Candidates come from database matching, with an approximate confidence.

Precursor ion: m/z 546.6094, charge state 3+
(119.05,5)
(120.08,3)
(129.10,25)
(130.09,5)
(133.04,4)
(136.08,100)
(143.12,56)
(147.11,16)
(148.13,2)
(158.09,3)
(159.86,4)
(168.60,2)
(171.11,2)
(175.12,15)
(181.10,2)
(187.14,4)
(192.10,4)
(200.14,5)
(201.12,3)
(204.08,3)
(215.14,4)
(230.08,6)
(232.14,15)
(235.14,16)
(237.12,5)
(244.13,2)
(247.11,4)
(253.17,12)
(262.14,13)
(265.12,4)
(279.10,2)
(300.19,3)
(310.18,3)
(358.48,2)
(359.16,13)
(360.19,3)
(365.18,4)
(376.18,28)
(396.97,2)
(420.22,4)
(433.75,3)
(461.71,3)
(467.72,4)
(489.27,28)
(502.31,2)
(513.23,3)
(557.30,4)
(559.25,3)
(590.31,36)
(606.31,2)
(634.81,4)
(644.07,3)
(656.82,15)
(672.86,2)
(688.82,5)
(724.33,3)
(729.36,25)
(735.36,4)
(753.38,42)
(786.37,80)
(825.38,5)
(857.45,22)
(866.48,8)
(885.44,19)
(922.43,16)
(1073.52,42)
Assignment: [Carbamidomethyl]-LRTEGDGVYTLNDK 50% or LRTE[Carbamidomethyl]GDGVYTLNDK 20% or LRTEGD[Carbamidomethyl]GVYTLNDK 15%
Peaks accounted for for the first candidate: [(129.10, "y1-H2O"), (130.09, "y1-NH3"), (136.08, "immonium Y"), (143.12, "a1"), (147.11, "y1"), (171.11, "b1"), (187.14, "int TL-CO"), (215.14, "int TL"), (230.08, "int ND"), (237.12, "int YT-CO"), (244.13, "y2-H2O"), (247.11, "int YT-H2O"), (262.14, "y2"), (265.12, "int YT"), (359.16, "y3-NH3"), (365.18, "b6^2+"), (376.18, "y3"), (489.27, "y4"), (557.30, "b4"), (590.31, "y5"), (729.36, "b6"), (735.36, "y6-H2O"), (753.38, "y6"), (786.37, "b7"), (857.45, "a8"), (885.44, "b8")]

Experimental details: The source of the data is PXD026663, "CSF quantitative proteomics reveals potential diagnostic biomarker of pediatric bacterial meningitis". The sample was taken from Homo sapiens. Conditions of this sample: material: cerebrospinal fluid. Protein cleavage by trypsin. The instrument used was Q Exactive. Fragment peaks have been charge-reduced to 1+ wherever their charge could be determined.